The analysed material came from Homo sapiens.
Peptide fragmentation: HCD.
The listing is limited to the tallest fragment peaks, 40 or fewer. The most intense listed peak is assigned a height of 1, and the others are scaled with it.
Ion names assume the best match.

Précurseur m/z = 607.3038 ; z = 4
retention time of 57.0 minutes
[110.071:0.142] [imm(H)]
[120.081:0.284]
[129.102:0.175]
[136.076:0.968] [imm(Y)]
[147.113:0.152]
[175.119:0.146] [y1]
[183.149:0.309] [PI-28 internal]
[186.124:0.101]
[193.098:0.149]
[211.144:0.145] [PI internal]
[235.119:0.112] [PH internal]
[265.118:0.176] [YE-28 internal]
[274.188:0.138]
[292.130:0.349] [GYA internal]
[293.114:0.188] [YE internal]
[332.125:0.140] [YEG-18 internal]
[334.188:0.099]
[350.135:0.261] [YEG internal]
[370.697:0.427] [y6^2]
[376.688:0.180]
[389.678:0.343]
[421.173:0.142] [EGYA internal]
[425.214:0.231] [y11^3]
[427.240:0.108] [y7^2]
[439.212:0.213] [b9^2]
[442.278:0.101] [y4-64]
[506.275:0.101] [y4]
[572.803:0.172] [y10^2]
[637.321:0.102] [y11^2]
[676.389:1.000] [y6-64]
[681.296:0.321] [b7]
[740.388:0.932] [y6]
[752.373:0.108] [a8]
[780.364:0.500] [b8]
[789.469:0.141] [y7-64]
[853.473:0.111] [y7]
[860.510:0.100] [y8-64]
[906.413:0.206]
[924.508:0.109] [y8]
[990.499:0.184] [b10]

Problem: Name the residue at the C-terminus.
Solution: Arginine (R).

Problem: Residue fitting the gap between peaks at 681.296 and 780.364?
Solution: The peaks are 99.068 apart, matching valine (V) with residue mass 99.068.

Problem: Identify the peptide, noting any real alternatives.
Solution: GDGVTHNVPIYEGYALPHAIM(+15.99)R 99%

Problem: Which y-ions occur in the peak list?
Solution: y1, y4, y6, y7, y8, y10 and y11.

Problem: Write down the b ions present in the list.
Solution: b7, b8, b9 and b10.

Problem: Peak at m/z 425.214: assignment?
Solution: The peak at m/z 425.214 is y11^3: the last 11 residues (EGYALPHAIMR), charge 3+.